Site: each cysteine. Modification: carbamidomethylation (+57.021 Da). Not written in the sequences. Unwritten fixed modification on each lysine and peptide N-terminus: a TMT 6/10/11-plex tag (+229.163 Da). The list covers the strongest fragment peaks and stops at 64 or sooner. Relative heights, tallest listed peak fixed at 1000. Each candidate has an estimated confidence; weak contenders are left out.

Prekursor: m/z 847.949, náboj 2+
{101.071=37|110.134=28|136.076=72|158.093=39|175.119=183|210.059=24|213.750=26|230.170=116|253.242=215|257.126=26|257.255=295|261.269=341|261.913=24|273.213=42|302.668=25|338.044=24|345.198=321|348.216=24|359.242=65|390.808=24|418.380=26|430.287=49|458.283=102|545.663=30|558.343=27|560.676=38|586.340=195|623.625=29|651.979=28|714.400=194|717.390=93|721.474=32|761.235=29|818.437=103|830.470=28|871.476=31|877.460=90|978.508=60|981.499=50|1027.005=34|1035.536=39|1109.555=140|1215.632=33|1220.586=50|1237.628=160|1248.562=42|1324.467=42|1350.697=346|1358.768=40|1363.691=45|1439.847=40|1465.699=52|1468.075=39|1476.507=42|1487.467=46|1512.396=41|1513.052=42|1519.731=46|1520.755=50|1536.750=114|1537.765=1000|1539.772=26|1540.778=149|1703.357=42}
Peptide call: DIQQYTGATEAIR (high)
PTMs: only the fixed ones; Calculated monoisotopic mass: 1693.8838 Da; Matched intensity: 43%; Protein: CYRIA/CYRIB Rac1 binding domain-containing protein (MGAL_10B050588, A0A8B6FTK4); Organism: Mytilus galloprovincialis; Stretches of unproven order: A8-E10, A11-I12
Interpreted peaks: 175.119 y1+, 359.242 y3+, 717.390 y7+, 818.437 y8+, 981.499 y9+, 1109.555 y10+, 1237.628 y11+, 1350.697 y12+, 345.198 b1+, 458.283 b2+, 586.340 b3+, 714.400 b4+, 877.460 b5+, 978.508 b6+, 1035.536 b7+, 158.093 y1-NH3+, 1220.586 y11-NH3+, 430.287 a2+, 558.343 a3+, 257.126 internal QQ, 101.071 imm. Q, 136.076 imm. Y, 230.170 intact tag

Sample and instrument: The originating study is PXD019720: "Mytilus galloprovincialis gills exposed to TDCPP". Sample from Mytilus galloprovincialis. Conditions of this sample: run type: fraction series; material: gills; mixed conditions: control, solvent control (acetone) and TDCPP 10 µg/L at 7 and 28 days; extract: high pH reversed-phase peptide fraction; fraction: fraction 3. enzyme=trypsin. The data come from LTQ Orbitrap Elite.